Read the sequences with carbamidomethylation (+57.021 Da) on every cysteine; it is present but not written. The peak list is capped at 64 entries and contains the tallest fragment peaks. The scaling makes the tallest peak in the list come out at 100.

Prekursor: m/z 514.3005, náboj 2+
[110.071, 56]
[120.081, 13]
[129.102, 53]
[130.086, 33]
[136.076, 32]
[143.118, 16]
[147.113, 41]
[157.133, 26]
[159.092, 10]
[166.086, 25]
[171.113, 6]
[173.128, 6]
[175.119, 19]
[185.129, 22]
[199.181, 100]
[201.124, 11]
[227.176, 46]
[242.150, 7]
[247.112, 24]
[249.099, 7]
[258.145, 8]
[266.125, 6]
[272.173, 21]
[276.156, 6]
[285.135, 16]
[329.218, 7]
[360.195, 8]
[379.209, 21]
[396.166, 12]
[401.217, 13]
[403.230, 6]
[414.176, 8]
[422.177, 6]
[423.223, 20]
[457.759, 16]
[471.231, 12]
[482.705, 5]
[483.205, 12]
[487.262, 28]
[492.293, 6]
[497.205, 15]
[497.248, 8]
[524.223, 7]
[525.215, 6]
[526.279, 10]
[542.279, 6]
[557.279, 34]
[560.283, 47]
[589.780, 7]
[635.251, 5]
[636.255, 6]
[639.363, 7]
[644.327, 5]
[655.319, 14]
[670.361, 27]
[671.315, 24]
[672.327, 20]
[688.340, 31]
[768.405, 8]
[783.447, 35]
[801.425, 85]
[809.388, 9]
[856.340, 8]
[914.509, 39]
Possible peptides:
#1 ILIQHFEK | firm
Chemical formula: C49H78N12O12 | Intensity explained: 57% | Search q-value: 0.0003 | Species: Dehalobacter restrictus | Precursor neutral mass: 1026.586 Da
Ions assigned: 110.071 imm. H; 120.081 imm. F; 129.102 y1-18; 130.086 y1-17; 147.113 y1; 199.181 a2; 227.176 b2; 242.150 int(IQ); 258.145 y2-18; 266.125 int(QH); 276.156 y2; 285.135 int(HF); 379.209 int(IQH); 396.166 int(HFE-18); 401.217 y6^2+; 414.176 int(HFE); 423.223 y3; 457.759 y7^2+; 492.293 int(LIQH); 526.279 int(IQHF); 560.283 y4; 671.315 y5-17; 688.340 y5; 801.425 y6; 914.509 y7
Likely also present: VM[Oxidation]ILGGGPNR (2+), giving 175.119 y1; 247.112 b2; 360.195 b3; 557.279 y6; 670.361 y7; 783.447 y8

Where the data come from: Derived from Dehalobacter restrictus. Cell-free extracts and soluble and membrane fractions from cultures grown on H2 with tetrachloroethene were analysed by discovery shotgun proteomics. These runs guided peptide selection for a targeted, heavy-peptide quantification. Enzyme: trypsin. Fragment spectra were generated by HCD and measured on Orbitrap Exploris 480.